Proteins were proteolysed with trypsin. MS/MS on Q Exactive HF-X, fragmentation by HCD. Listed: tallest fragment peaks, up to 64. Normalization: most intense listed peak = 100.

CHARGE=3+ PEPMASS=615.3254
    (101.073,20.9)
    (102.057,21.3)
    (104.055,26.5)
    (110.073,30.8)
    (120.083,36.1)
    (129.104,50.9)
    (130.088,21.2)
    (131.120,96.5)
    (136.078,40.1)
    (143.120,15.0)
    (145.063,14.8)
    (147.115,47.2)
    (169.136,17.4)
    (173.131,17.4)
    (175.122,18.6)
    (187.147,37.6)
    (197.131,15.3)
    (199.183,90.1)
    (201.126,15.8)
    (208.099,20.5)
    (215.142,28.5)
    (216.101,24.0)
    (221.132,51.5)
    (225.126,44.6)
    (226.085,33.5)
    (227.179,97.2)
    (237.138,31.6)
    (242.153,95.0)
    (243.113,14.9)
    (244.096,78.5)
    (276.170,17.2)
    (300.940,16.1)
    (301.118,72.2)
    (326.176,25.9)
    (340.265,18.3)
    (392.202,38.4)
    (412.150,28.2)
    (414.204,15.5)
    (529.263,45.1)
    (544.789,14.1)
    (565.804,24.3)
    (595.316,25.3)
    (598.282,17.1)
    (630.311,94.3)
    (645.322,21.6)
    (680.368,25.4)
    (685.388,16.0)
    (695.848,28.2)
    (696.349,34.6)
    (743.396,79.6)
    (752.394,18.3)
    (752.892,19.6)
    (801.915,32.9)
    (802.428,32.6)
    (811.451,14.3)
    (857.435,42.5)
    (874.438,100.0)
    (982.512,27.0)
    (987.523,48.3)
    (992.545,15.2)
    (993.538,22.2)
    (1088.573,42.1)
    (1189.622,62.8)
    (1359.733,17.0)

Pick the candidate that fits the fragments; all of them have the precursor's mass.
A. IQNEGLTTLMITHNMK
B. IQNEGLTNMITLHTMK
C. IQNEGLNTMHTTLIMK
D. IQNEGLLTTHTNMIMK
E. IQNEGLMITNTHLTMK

The answer is A.

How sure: near certain, 99%
Annotated peaks: 874.438 = y7, 242.153 = b2, 630.311 = y5, 743.396 = y6, 244.096 = int(NE), 301.118 = int(NEG), 1189.622 = y10, 129.104 = y1-H2O, 987.523 = y8, 147.115 = y1, 529.263 = y4, 225.126 = b2-NH3, 1088.573 = y9, 392.202 = y3, 187.147 = int(LT-CO), 226.085 = int(NE-H2O), 801.915 = y14 2+, 110.073 = H immonium, 215.142 = int(LT), 104.055 = M immonium, 680.368 = y12 2+, 595.316 = y10 2+, 216.101 = int(NE-CO), 102.057 = E immonium, 130.088 = y1-NH3, 101.073 = Q immonium, 1359.733 = y12, 414.204 = int(NEGL), 197.131 = int(LT-H2O), 243.113 = int(QN), 544.789 = y9 2+